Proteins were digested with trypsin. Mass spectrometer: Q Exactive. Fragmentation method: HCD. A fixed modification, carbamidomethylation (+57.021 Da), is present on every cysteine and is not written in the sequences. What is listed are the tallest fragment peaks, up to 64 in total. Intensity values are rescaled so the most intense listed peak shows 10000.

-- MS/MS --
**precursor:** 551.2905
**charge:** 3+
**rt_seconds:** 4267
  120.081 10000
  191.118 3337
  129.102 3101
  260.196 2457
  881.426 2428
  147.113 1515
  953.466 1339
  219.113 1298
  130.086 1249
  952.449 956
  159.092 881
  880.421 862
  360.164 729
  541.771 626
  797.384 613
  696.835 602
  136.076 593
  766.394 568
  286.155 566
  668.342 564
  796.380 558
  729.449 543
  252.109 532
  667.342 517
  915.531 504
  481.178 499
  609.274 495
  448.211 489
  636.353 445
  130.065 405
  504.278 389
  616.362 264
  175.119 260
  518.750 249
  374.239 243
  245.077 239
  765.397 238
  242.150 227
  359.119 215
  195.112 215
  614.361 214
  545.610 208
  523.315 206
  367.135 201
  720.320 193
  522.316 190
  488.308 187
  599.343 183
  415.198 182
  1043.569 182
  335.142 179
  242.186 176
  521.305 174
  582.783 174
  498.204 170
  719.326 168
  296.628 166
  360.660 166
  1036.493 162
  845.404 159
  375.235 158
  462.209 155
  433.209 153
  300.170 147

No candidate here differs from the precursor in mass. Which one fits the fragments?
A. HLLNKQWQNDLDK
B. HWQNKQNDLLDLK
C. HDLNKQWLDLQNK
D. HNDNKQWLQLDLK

D, i.e. HNDNKQWLQLDLK. Matched b and y ions by option: 1 for A, 5 for B, 2 for C and 15 for D.

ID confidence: 99%
Peak labels: y1-H2O (129.102), y1-NH3 (130.086), y1 (147.113), W immonium (159.092), y2-H2O (242.186), b2 (252.109), y2 (260.196), b5-NH3++ (296.628), y5-NH3++ (300.170), b6-H2O++ (360.164), b6-NH3++ (360.660), b3 (367.135), b7++ (462.209), b4 (481.178), y4 (488.308), b8++ (518.750), precursor-NH3+++ (545.610), b9++ (582.783), y5-NH3 (599.343), b5 (609.274), y5 (616.362), b11++ (696.835), b6-H2O (719.326), y6 (729.449), y7 (915.531), b8 (1036.493)